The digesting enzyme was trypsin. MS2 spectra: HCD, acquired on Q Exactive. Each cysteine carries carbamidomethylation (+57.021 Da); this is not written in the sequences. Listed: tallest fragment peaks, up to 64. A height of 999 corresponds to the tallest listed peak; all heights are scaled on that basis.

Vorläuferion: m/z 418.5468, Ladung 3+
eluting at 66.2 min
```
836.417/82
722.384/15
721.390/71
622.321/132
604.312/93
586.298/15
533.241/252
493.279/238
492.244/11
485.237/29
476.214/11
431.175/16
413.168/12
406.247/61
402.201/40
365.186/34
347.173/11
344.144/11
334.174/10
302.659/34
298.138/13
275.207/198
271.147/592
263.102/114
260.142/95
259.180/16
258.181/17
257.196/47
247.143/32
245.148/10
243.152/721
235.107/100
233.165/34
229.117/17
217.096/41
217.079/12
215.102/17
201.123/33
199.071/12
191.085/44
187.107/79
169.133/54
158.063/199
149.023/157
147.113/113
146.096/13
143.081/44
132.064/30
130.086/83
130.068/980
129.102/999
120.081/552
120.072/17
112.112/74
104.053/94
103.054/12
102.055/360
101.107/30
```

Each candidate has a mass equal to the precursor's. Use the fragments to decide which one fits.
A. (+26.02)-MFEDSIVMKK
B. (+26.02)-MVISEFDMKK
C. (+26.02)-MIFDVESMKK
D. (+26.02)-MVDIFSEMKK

Answer: C
The counts of b and y ions that match are 4 for A, 5 for B, 12 for C and 6 for D.

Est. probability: 0.90
Ions assigned: 101.107 (Imm-K), 102.055 (Imm-E), 104.053 (Imm-M), 120.081 (Imm-F), 129.102 (y1-H2O+), 130.068 (a1+), 130.086 (y1-NH3+), 147.113 (y1+), 158.063 (b1+), 187.107 (internal DV-CO), 201.123 (internal VE-CO), 215.102 (internal DV), 229.117 (internal VE), 235.107 (internal FD-CO), 243.152 (a2+), 247.143 (y4++), 257.196 (y2-H2O+), 258.181 (y2-NH3+), 260.142 (internal MK), 263.102 (internal FD), 271.147 (b2+), 275.207 (y2+), 302.659 (y5-H2O++), 344.144 (internal DVE), 347.173 (internal SMK), 406.247 (y3+), 431.175 (internal DVES), 476.214 (internal ESMK), 492.244 (y8++), 493.279 (y4+), 533.241 (b4+), 604.312 (y5-H2O+), 622.321 (y5+), 721.390 (y6+), 836.417 (y7+)